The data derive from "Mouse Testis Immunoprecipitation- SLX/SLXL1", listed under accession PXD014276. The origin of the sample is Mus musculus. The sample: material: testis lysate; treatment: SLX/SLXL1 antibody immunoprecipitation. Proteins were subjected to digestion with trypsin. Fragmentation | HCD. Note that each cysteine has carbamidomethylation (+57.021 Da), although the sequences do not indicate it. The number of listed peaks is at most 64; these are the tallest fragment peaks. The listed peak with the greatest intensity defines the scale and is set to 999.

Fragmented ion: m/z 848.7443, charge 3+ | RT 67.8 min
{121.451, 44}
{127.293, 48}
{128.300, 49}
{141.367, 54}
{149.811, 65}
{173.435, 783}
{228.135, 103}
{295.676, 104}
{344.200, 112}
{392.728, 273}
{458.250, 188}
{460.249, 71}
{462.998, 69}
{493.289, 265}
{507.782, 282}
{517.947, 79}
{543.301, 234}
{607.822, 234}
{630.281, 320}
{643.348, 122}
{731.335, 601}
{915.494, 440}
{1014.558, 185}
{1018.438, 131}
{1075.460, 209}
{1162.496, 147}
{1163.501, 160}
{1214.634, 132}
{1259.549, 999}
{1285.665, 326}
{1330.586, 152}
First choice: PRPAAPPPMVAEAPSGGTEPGSEGER (prob. 99%)
Modified residues: none
Molecular formula: C107H170N32O38S
Theoretical neutral mass: 2543.2075 Da
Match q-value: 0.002
Protein: Y-box-binding protein 2 (Ybx2, Q9Z2C8)
Protein positions: 189-214
Organism: Mus musculus
Stretches of unproven order: P1-A5, G17-E19, P20-R26
Labelled peaks: 295.676 b6^2+; 344.200 b7^2+; 392.728 b8^2+; 458.250 b9^2+; 493.289 b5; 507.782 b10^2+; 543.301 b11^2+; 607.822 b12^2+; 630.281 y13^2+; 643.348 b13^2+; 731.335 y7; 915.494 b9; 1014.558 b10; 1018.438 y10; 1075.460 y11; 1162.496 y12; 1163.501 y12 isotope; 1214.634 b12; 1259.549 y13; 1285.665 b13; 1330.586 y14